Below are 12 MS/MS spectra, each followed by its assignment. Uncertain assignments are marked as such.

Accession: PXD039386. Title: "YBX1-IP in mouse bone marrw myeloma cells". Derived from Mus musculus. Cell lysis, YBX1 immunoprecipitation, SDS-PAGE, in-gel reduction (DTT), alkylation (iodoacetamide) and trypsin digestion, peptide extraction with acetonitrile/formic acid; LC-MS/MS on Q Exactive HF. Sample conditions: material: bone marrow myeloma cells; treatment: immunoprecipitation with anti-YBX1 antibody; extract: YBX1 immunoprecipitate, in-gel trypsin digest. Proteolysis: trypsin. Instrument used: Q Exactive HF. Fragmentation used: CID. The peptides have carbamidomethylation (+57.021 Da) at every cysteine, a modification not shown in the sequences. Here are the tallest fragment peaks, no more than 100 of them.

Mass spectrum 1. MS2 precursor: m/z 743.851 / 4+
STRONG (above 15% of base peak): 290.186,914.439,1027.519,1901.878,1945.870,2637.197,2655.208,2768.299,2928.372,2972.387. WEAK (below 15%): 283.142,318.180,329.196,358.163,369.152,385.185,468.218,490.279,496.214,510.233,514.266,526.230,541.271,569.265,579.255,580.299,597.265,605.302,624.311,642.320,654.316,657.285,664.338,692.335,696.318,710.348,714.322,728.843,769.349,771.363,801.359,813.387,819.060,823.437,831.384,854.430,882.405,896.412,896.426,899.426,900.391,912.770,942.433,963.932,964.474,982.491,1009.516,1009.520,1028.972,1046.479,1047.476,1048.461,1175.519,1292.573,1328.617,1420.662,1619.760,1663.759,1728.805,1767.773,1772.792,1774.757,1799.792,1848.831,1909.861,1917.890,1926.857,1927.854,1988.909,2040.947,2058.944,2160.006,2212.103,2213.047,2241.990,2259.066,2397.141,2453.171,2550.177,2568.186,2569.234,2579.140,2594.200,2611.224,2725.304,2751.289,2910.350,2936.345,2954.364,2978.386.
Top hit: ISYPDLEEVQTLDDTERGSGGFGSTGKN (low)
Ions assigned:
y3: 318.180
y7-H2O: 692.335
y7: 710.348
y19++: 963.932
b27++: 1420.662
b16: 1848.831
y19-NH3: 1909.861
y19: 1926.857
y19 isotope: 1927.854
y23: 2397.141
b25-H2O: 2637.197
b25: 2655.208
p: 2972.387

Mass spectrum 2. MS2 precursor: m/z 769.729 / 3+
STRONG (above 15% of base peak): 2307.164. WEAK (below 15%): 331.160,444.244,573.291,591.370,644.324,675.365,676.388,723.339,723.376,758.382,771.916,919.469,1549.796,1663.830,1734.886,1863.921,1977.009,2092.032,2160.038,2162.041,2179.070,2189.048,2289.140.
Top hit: KSDLEANAEALTQETDFLRR (high)
Mods: none | Chemical formula: C97H159N29O36
Ions assigned:
b3: 331.160
b4: 444.244
b5: 573.291
y4: 591.370
b6: 644.324
y11++: 675.365
b7: 758.382
y7-NH3: 919.469
y13: 1549.796
y14: 1663.830
y15: 1734.886
y16: 1863.921
y17: 1977.009
y18: 2092.032
y19-NH3: 2162.041
y19: 2179.070
p: 2307.164

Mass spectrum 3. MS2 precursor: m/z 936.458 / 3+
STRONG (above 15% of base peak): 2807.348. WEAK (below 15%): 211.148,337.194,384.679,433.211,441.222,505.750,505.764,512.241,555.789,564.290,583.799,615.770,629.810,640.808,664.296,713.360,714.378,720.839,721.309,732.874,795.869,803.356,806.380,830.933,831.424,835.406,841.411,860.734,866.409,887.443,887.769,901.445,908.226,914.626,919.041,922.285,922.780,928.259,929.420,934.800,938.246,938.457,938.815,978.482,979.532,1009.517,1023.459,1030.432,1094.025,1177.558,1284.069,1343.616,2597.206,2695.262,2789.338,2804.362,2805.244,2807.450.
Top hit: IPPGPSQDSVYSDPLGSTPAGAGEGVHSK (high)
Mods: none | Chemical formula: C121H187N33O44 | Protein: Docking protein 1 (Dok1, P97465)
Ions assigned:
b2: 211.148
y12++: 555.789
y7: 713.360
y16++: 732.874
y9: 841.411
y27+++: 866.409
b10: 978.482
y11: 1009.517
b13: 1343.616
y27: 2597.206
p: 2807.348

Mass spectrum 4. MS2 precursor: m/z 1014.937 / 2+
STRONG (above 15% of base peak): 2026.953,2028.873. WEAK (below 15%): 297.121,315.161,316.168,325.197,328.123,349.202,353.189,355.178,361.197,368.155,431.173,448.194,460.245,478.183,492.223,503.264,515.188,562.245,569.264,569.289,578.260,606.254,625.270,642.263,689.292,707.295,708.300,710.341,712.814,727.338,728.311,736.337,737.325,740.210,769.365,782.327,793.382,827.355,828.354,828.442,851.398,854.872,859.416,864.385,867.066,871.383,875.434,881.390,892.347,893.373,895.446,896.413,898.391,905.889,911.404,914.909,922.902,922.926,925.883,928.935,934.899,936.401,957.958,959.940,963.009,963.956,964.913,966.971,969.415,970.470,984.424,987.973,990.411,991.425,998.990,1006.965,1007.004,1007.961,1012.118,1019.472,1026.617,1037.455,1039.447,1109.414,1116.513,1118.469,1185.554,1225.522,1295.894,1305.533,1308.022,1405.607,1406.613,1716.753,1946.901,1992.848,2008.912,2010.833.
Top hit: TGGSYGTTWGAYGSNYSGDK (high)
Mods: none | Chemical formula: C88H121N23O33 | Protein: Trinucleotide repeat-containing gene 6A protein (Tnrc6a, Q3UHK8)
Ions assigned:
y5: 569.264
b7-H2O: 606.254
b8-H2O: 707.295
y15++: 782.327
y8: 827.355
y16-H2O++: 854.872
b9-H2O: 893.373
y17-H2O++: 898.391
b9: 911.404
y9: 990.411
b11: 1039.447
y11: 1118.469
y13: 1405.607

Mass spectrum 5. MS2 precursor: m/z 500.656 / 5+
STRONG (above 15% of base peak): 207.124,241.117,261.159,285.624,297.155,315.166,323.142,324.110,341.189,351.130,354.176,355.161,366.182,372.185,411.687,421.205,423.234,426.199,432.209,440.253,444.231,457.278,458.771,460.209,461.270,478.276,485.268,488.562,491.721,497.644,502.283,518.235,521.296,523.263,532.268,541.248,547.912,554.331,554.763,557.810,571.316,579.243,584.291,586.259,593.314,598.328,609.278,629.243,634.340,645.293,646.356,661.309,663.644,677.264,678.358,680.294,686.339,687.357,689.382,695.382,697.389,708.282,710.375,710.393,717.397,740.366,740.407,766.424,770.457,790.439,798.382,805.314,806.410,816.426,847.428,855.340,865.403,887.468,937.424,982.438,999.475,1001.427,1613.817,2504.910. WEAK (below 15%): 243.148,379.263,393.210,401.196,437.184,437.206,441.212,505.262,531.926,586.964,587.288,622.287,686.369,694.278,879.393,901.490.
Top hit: KEGGLPCGSDKEQPHLAPHNSLK (high)
Mods: only the fixed ones | Chemical formula: C106H171N33O35S | Protein: Crystallin beta-gamma domain containing 1 (Crybg1, A0A0G2JG52)
Ions assigned:
b2-NH3: 241.117
b3-H2O: 297.155
b3: 315.166
b4-H2O: 354.176
b4-NH3: 355.161
b4: 372.185
y8++: 440.253
a5: 457.278
y4: 461.270
b5: 485.268
y5: 598.328
y6-NH3: 678.358
y6: 695.382
y7: 766.424
y18-NH3++: 999.475
b10: 1001.427
y14: 1613.817

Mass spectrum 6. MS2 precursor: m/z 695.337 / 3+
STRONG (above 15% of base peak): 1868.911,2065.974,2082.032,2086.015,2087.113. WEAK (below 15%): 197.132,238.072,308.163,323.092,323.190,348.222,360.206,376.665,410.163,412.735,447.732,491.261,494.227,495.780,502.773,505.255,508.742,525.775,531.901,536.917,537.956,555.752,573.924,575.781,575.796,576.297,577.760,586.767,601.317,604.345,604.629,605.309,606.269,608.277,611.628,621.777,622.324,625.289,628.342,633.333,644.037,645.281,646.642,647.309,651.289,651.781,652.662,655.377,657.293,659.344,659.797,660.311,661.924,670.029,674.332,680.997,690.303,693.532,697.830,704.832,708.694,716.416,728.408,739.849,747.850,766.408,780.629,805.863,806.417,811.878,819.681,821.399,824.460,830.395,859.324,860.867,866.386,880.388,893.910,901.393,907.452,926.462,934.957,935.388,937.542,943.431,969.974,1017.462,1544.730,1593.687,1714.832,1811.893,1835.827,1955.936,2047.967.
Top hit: QSGPGLHNQDHFYQQVTK (high)
Mods: none | Chemical formula: C91H134N28O29 | Protein: Protein transport protein Sec16A (Sec16a, E9QAT4)
Ions assigned:
b5-NH3: 410.163
y8++: 525.775
b11-NH3++: 577.760
y15+++: 604.629
y10++: 647.309
b12-NH3++: 651.289
b12++: 659.797
b7-NH3: 660.311
y6: 766.408
b15-NH3++: 860.867
y16++: 934.957
y17-NH3++: 969.974
y12: 1544.730
y14: 1714.832
y15: 1811.893
y16: 1868.911
y17: 1955.936

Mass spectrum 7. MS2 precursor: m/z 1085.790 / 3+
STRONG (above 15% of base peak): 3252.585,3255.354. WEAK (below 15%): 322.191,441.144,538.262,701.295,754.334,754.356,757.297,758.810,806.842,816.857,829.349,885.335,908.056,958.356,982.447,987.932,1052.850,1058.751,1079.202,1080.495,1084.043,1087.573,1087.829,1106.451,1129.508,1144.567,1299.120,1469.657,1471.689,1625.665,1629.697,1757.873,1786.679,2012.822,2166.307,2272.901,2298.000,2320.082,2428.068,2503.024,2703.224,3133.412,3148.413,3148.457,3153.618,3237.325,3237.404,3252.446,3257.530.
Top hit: DDFDHDNVPDIDDICPENFDISETDFR (high)
Mods: only the fixed ones | Chemical formula: C138H195N35O55S | Protein: Thrombospondin-1 (Thbs1, P35441)
Ions assigned:
y2: 322.191
y4: 538.262
y6: 754.334
b13++: 757.297
y13-NH3++: 806.842
b15-NH3++: 885.335
b8: 958.356
y8: 982.447
y9: 1129.508
y12: 1469.657
y13: 1629.697
b15: 1786.679
y19: 2298.000
p: 3255.354

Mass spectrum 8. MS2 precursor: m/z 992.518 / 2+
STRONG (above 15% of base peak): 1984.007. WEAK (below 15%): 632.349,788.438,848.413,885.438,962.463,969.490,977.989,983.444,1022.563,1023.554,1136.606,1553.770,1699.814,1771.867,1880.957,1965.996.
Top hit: LVAFSSGGENPHGVWAVTR (high)
Mods: none | Chemical formula: C89H134N26O26 | Protein: Prolyl 3-hydroxylase 3 (P3h3, Q8CG70)
Ions assigned:
y5: 632.349
y7: 788.438
b9: 848.413
b10: 962.463
y9: 1022.563
y10: 1136.606
y15: 1553.770
y17: 1771.867
p: 1984.007

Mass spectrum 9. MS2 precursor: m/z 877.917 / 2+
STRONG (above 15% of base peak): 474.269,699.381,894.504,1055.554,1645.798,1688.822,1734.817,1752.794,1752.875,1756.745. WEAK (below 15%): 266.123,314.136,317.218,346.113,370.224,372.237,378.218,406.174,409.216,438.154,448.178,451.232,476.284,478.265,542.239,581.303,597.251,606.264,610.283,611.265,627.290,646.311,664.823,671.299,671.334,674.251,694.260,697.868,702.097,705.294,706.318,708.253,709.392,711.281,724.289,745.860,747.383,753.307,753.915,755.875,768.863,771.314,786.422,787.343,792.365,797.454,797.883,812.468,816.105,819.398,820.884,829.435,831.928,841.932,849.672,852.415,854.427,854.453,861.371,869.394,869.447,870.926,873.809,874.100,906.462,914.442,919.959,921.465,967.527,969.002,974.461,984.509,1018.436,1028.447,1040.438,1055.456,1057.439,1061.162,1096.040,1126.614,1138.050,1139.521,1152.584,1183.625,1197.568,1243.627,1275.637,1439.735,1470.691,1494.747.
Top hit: TYFCQAGDIPGAPTTR (high)
Mods: only the fixed ones | Chemical formula: C76H115N21O25S | Protein: RIKEN cDNA 2900026A02 gene (2900026A02Rik, A0A1B0GR85)
Ions assigned:
y4: 474.269
y7: 699.381
y14++: 745.860
b6-H2O: 753.307
b6: 771.314
y8: 812.468
p-NH3++: 869.394
y10: 984.509
y11: 1055.554
y12: 1183.625

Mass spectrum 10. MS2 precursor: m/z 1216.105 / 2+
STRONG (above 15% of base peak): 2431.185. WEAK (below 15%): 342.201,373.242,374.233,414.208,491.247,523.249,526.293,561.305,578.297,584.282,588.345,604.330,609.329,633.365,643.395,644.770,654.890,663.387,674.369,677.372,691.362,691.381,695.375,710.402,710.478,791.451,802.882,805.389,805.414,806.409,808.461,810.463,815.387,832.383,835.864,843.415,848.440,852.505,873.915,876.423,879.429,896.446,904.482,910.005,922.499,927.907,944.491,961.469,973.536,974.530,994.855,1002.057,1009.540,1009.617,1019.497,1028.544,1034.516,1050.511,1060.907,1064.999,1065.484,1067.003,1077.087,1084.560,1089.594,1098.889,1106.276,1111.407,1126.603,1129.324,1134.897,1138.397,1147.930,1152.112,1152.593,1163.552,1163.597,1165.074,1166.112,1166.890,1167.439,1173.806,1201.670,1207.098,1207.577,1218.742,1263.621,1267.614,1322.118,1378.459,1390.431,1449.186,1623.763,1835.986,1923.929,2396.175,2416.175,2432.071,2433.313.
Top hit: LFTFSLVNSCGTADINSLATDGK (high)
Mods: only the fixed ones | Chemical formula: C105H167N27O37S | Protein: Ubiquitin carboxyl-terminal hydrolase 4 (Usp4, P35123)
Ions assigned:
y5: 491.247
b5-H2O: 578.297
y6: 604.330
y7: 691.362
b6-H2O: 691.381
y8: 805.414
b7: 808.461
b8-H2O: 904.482
b8: 922.499
b9: 1009.540
p-H2O++: 1207.098
p-NH3++: 1207.577
b18-NH3: 1923.929
p: 2431.185

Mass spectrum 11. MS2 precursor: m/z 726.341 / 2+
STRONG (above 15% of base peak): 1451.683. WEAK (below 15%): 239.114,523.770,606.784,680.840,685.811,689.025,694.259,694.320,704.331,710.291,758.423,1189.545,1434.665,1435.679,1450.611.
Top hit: [-17.0265]-QHCVADTATRPGR (low)
Ions assigned:
b6: 694.259
y7: 758.423
p: 1451.683

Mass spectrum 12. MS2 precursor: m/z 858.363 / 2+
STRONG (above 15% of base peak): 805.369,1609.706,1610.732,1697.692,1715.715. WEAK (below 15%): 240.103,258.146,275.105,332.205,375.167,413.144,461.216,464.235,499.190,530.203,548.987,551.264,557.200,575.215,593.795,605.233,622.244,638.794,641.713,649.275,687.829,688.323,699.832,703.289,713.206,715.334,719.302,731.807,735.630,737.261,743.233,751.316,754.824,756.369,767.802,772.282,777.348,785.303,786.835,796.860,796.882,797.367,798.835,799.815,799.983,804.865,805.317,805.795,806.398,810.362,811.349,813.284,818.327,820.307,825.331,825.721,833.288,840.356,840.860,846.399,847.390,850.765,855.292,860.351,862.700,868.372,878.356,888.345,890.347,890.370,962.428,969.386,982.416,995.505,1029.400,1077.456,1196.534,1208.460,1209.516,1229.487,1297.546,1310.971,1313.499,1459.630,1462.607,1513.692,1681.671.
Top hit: QQYSDQDYHSSTEK (high)
Mods: none | Chemical formula: C71H102N20O30 | Protein: Tight junction protein 2 (Tjp2, Q9Z0U1)
Ions assigned:
y2-H2O: 258.146
y4: 464.235
y5: 551.264
b5: 622.244
y6: 688.323
b13++: 785.303
p: 1715.715